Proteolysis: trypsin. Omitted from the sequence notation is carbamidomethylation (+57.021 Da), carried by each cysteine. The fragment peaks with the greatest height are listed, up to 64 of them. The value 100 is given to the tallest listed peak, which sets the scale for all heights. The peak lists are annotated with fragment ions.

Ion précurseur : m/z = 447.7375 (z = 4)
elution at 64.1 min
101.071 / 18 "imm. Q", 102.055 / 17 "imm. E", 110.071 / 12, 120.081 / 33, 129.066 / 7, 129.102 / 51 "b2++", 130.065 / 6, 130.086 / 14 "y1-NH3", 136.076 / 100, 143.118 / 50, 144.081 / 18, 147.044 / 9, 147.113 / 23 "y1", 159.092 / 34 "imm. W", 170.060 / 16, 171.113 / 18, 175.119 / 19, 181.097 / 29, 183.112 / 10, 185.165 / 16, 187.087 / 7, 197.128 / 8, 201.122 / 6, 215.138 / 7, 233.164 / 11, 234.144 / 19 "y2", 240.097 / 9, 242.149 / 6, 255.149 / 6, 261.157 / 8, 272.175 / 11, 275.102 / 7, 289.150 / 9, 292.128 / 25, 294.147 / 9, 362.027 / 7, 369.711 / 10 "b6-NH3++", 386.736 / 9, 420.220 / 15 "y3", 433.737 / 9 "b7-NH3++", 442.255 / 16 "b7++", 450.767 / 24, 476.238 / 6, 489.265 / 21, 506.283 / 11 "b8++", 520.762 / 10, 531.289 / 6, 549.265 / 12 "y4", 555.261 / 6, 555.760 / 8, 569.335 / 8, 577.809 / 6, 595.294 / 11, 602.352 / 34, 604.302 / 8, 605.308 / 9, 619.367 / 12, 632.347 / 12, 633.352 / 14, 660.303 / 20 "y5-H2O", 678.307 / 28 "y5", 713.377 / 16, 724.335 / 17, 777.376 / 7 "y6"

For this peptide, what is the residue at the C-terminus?
Lysine (K)

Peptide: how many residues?
Its length is 14 residues.

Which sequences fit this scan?
KKEQLQQQVEEWSK
Posterior probability: 99%

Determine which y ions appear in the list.
y1, y2, y3, y4, y5 and y6.

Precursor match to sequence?
We calculate m/z 447.7376, so the error is -0.3 ppm.

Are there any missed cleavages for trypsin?
Missed cleavages: 2; C-terminal to K1 and K2.